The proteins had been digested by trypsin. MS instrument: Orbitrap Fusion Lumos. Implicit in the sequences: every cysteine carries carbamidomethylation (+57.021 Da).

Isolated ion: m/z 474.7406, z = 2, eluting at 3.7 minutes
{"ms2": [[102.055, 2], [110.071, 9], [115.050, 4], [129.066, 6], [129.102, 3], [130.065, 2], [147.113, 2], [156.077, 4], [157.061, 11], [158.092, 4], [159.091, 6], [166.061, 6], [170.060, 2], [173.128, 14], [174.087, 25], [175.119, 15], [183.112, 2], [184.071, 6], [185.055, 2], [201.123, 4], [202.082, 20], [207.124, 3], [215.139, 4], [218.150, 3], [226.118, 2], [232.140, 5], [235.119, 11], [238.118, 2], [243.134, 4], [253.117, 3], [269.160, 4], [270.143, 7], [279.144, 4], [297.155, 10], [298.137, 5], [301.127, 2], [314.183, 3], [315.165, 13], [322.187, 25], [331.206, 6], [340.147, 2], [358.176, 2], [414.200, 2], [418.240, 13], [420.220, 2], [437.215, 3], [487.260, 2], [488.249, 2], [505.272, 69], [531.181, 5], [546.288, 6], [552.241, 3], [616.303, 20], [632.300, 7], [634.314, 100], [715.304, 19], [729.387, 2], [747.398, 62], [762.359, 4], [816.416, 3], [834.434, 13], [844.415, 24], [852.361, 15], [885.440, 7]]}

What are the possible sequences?
NSLESSGVR (prob. 99%)

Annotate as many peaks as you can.
102.055 (E immonium), 158.092 (y1-NH3), 173.128 (internal SL-CO), 174.087 (a2), 175.119 (y1), 183.112 (internal SL-H2O), 184.071 (b2-H2O), 185.055 (b2-NH3), 201.123 (internal SL), 202.082 (b2), 215.139 (internal LE-CO), 243.134 (internal LE), 297.155 (b3-H2O), 298.137 (b3-NH3), 314.183 (y3-NH3), 315.165 (b3), 331.206 (y3), 418.240 (y4), 487.260 (y5-H2O), 488.249 (y5-NH3), 505.272 (y5), 616.303 (y6-H2O), 634.314 (y6), 729.387 (y7-H2O), 747.398 (y7), 816.416 (y8-H2O), 834.434 (y8)

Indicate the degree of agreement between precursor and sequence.
The computed m/z is 474.7409; the error is therefore -0.6 ppm.

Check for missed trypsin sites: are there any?
There are none.